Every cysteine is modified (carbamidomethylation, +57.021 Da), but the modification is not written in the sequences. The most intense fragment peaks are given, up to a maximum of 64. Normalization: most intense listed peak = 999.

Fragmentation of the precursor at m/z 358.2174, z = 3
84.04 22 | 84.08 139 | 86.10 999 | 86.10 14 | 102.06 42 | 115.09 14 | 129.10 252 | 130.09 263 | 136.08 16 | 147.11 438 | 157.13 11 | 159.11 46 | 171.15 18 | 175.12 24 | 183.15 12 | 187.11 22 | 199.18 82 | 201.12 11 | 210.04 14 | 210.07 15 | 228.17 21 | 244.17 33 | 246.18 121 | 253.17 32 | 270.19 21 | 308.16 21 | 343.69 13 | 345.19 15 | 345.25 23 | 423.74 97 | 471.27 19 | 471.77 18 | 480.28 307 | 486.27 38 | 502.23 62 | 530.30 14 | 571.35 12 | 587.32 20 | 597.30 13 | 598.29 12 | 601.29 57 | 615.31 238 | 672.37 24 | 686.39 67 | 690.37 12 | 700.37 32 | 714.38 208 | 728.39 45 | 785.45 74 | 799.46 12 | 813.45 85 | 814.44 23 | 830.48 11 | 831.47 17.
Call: IIRSEEVVK [99%]
Modified residues: none | Chemical formula: C47H85N13O15 | Share of listed intensity explained: 71% | Protein's organism: Caenorhabditis elegans
Peak identities:
84.04 22 Imm-E-H2O | 84.08 139 Imm-K-NH3 | 86.10 999 Imm-L/I | 86.10 14 ? | 102.06 42 Imm-E | 115.09 14 ? | 129.10 252 y1-H2O | 130.09 263 y1-NH3 | 136.08 16 ? | 147.11 438 y1 | 157.13 11 ? | 159.11 46 ? | 171.15 18 ? | 175.12 24 ? | 183.15 12 ? | 187.11 22 ? | 199.18 82 a2 | 201.12 11 ? | 210.04 14 ? | 210.07 15 ? | 228.17 21 y2-H2O | 244.17 33 ? | 246.18 121 y2 | 253.17 32 ? | 270.19 21 IR internal | 308.16 21 ? | 343.69 13 ? | 345.19 15 ? | 345.25 23 y3 | 423.74 97 y7++ | 471.27 19 y8-H2O++ | 471.77 18 y8-NH3++ | 480.28 307 y8++ | 486.27 38 IRSE internal | 502.23 62 RSEE internal | 530.30 14 ? | 571.35 12 ? | 587.32 20 ? | 597.30 13 ? | 598.29 12 ? | 601.29 57 ? | 615.31 238 ? | 672.37 24 ? | 686.39 67 ? | 690.37 12 y6 | 700.37 32 ? | 714.38 208 ? | 728.39 45 b6 | 785.45 74 ? | 799.46 12 ? | 813.45 85 ? | 814.44 23 ? | 830.48 11 ? | 831.47 17 ?.

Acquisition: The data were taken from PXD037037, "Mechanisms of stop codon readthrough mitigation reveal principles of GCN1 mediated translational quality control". The study's record names Caenorhabditis elegans and Homo sapiens. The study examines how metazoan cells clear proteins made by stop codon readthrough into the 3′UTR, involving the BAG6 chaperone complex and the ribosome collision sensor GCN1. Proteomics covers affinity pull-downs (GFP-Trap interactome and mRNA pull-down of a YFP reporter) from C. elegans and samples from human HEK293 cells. Proteolysis: trypsin. For these measurements the instrument was Q Exactive HF and fragmentation was done by HCD.